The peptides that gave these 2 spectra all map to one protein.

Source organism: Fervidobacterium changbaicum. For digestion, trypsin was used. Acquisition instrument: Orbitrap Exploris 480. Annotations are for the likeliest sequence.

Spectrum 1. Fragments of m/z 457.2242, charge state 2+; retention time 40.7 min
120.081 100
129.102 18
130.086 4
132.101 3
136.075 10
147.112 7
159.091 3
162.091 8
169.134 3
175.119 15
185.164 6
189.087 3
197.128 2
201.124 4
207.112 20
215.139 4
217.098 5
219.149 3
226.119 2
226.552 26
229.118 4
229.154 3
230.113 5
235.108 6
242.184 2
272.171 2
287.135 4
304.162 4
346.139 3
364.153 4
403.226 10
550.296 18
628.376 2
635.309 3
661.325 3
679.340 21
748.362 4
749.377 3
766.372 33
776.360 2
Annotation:
| m/z | ion |
|---|---|
| 120.08 | imm. F |
| 175.12 | y1 |
| 201.12 | int. VE-CO |
| 207.11 | a2 |
| 217.10 | b2-H2O |
| 229.12 | int. VE |
| 235.11 | b2 |
| 287.14 | y2-NH3 |
| 304.16 | y2 |
| 346.14 | b3-H2O |
| 364.15 | b3 |
| 403.23 | y3 |
| 550.30 | y4 |
| 661.33 | y5-H2O |
| 679.34 | y5 |
| 748.36 | y6-H2O |
| 766.37 | y6 |
Top candidate: FSEFVER
Probability: 99%

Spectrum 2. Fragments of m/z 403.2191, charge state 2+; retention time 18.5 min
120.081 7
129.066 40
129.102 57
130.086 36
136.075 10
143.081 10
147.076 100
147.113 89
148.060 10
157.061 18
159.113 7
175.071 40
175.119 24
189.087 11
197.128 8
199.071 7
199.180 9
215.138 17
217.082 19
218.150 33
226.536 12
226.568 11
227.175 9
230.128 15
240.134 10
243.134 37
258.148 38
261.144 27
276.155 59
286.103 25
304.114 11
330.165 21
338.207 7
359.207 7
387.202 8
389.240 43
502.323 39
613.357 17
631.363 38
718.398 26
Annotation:
| m/z | ion |
|---|---|
| 129.10 | y1-H2O |
| 130.09 | y1-NH3 |
| 147.08 | a2 |
| 147.11 | y1 |
| 157.06 | b2-H2O |
| 175.07 | b2 |
| 189.09 | int. SE-CO |
| 199.07 | int. SE-H2O |
| 199.18 | int. II-CO |
| 215.14 | int. EI-CO |
| 217.08 | int. SE |
| 227.18 | int. II |
| 243.13 | int. EI |
| 258.15 | y2-H2O |
| 276.16 | y2 |
| 286.10 | b3-H2O |
| 304.11 | b3 |
| 330.17 | int. SEI |
| 389.24 | y3 |
| 502.32 | y4 |
| 613.36 | y5-H2O |
| 631.36 | y5 |
| 718.40 | y6 |
Top candidate: SSEIIEK
Probability: 99%

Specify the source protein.
Methyl-accepting chemotaxis protein (CBS1_08995, A0ABX5QU92).

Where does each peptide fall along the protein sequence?
SSEIIEK (414-420), FSEFVER (486-492).

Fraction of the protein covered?
14 of the 762 residues, or 2%.